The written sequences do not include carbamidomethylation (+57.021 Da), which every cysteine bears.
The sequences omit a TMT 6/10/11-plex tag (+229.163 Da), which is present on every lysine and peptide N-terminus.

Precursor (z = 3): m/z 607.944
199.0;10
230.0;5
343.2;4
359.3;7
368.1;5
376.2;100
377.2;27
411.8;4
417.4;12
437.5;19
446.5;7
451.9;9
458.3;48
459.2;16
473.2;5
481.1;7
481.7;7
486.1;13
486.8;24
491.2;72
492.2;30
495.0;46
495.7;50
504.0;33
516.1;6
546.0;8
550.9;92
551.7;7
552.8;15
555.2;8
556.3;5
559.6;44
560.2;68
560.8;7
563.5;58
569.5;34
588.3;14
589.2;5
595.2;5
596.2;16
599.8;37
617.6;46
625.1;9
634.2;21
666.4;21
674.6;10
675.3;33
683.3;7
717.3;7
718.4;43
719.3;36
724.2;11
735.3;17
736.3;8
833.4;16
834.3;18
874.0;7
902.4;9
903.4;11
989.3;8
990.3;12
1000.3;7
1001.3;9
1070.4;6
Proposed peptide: LDPYDS[+79.9663]SEDDK, 70% / LDPYDSS[+79.9663]EDDK, 30%
From protein: Septin-4 (SEPTIN4, O43236) | Location: 112-122 | Protein's organism: Homo sapiens | Precursor neutral mass: 1820.810 Da
Labelled peaks, assuming the first: y1+ 376.2; y2+ 491.2; y4+ 735.3; y4++ 368.1; y5++ 411.8; y6+ 989.3; y6++ 495.0; y7++ 552.8; y8++ 634.2; b1+ 343.2; b2+ 458.3; b3+ 555.2; b4+ 718.4; b5+ 833.4; b5++ 417.4; b6+ 1000.3; b9++ 666.4; b10++ 724.2; y2-H2O+ 473.2; y3-H2O+ 588.3; y4-H2O+ 717.3; y7-H3PO4++ 504.0; b6-H3PO4+ 902.4; b6-H3PO4++ 451.9; b8-H3PO4++ 560.2; b8-H2O++ 599.8; y1+ iso1 377.2; b2+ iso1 459.2; y2+ iso1 492.2; y4+ iso1 736.3

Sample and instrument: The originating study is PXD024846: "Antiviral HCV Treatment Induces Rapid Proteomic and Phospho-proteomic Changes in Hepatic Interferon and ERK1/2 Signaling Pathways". In terms of species, the sample is from Homo sapiens. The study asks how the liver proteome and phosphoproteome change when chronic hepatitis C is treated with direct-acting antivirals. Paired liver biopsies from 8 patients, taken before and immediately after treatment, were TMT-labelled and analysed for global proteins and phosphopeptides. Recorded for this sample: material: liver biopsy; clinical group: chronic hepatitis C virus infection; treatment: before and after direct-acting antiviral therapy mixed in TMT plex. The spectra were recorded on Orbitrap Fusion. The fragment scans are low resolution (about ±0.5 m/z).